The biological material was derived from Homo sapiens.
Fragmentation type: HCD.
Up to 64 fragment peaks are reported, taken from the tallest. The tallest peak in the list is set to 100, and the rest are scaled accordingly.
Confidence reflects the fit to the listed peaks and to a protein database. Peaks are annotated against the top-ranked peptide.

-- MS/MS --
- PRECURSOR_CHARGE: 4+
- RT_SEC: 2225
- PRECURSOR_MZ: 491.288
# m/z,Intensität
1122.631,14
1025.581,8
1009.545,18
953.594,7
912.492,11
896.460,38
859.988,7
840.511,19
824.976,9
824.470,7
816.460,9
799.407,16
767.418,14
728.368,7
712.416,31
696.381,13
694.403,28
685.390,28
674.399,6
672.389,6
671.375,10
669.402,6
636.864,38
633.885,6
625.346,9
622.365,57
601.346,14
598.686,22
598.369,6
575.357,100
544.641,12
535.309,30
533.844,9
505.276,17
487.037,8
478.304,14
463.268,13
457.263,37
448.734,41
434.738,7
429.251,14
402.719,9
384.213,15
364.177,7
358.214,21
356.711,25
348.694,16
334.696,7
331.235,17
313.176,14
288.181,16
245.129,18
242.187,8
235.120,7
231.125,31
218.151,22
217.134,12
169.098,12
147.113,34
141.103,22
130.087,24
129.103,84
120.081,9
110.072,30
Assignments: 147.113 = y1+, 218.151 = y2+, 331.235 = y3+, 478.304 = y4+, 575.357 = y5+, 288.181 = y5++, 712.416 = y6+, 356.711 = y6++, 840.511 = y7+, 953.594 = y8+, 533.844 = y9++, 598.369 = y10++, 633.885 = y11++, 669.402 = y12++, 598.686 = y16+++, 622.365 = y17+++, 169.098 = b2+, 625.346 = b6+, 313.176 = b6++, 696.381 = b7+, 348.694 = b7++, 767.418 = b8+, 384.213 = b8++, 896.460 = b9+, 448.734 = b9++, 1009.545 = b10+, 505.276 = b10++, 1122.631 = b11+, 694.403 = b13++, 463.268 = b13+++, 816.460 = b15++, 544.641 = b15+++, 129.103 = y1-H2O+, 130.087 = y1-NH3+, 824.976 = y15-NH3++, 685.390 = b13-H2O++, 141.103 = a2+, 487.037 = p-NH3++++, 217.134 = internal-PF-CO, 235.120 = internal-HP, 242.187 = internal-LK, 245.129 = internal-PF, 358.214 = internal-PFL, 429.251 = internal-PFLA, 110.072 = imm H, 120.081 = imm F
Peptide call: PAQRATAAELLKHPFLAK
Probability correct: 99%
PTMs: none
Molecular formula: C90H148N26O23
Calculated monoisotopic mass: 1961.1211 Da
Matched intensity: 79%
Cleavages seen: 14 of 17
Protein match: Serine/threonine-protein kinase PAK 4 (PAK4, O96013)
Position in protein: 557-574
Measured neutral mass: 1961.123 Da